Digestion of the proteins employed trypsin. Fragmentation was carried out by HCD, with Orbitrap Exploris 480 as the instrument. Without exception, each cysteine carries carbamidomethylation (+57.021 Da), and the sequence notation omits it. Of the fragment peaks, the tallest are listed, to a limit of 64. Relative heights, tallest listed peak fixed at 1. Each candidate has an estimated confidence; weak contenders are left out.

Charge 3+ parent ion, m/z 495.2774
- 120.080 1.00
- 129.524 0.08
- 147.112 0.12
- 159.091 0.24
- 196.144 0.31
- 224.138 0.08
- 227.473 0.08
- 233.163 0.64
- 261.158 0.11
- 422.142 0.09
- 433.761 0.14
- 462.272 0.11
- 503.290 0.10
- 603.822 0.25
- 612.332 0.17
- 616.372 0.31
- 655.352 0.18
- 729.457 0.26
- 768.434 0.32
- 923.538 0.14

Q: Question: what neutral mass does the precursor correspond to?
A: M = (m/z − 1.00728) × 3 = 1482.810 Da.

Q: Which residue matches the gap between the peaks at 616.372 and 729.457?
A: The difference is 113.085, which corresponds to leucine or isoleucine (L/I), residue mass 113.084.

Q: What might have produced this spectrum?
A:
1. FIWNGHLLSQIR - very high

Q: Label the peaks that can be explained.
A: 120.080 [immonium F]; 159.091 [immonium W]; 233.163 [a2]; 261.158 [b2]; 433.761 [y7++]; 462.272 [y8++]; 503.290 [y4]; 603.822 [y10-NH3++]; 612.332 [y10++]; 616.372 [y5]; 655.352 [b11++]; 729.457 [y6]; 923.538 [y8]

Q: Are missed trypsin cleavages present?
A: It has none.

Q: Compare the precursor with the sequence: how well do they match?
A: Using the theoretical m/z of 495.2771, one obtains an error of +0.5 ppm.

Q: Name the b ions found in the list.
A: b2 and b11.

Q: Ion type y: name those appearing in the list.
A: y4, y5, y6, y7, y8 and y10.